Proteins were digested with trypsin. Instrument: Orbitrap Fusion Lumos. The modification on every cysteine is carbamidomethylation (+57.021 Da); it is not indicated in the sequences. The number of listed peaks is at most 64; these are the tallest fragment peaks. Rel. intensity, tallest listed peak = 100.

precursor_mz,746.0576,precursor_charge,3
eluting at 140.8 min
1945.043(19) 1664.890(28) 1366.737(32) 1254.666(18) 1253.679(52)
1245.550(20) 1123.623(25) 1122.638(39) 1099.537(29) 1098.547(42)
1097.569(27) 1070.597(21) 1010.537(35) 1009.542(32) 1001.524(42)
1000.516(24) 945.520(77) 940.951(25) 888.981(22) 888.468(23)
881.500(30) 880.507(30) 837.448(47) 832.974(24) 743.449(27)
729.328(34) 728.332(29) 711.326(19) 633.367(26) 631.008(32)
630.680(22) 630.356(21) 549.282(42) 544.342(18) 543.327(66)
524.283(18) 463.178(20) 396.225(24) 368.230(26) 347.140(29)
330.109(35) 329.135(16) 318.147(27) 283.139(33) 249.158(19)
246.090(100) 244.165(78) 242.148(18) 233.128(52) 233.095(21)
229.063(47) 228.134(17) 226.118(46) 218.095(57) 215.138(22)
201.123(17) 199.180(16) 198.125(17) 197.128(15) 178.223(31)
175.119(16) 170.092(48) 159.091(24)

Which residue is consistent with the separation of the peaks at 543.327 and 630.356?
It works out to 87.029, which fits serine (S) (residue mass 87.032).

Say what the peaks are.
y4 at 543.327; y5 at 630.356; y6 at 743.449; y7 at 880.507; y8 at 1009.542; y9 at 1122.638; y10 at 1253.679; y11 at 1366.737; y14 at 1664.890; y14²⁺ at 832.974; y16²⁺ at 945.520; y16³⁺ at 630.680; b2 at 246.090; b3 at 347.140; y15-NH3²⁺ at 888.468; b2-NH3 at 229.063; b3-NH3 at 330.109; a2 at 218.095; int(PQG) at 283.139; int(PQGL) at 396.225; int(PQGLQ) at 524.283; W immonium at 159.091; y8 13C at 1010.537

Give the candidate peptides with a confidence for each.
NMTPQGLQIMIEHLSPWIK
Confidence: high
Runners-up: n/a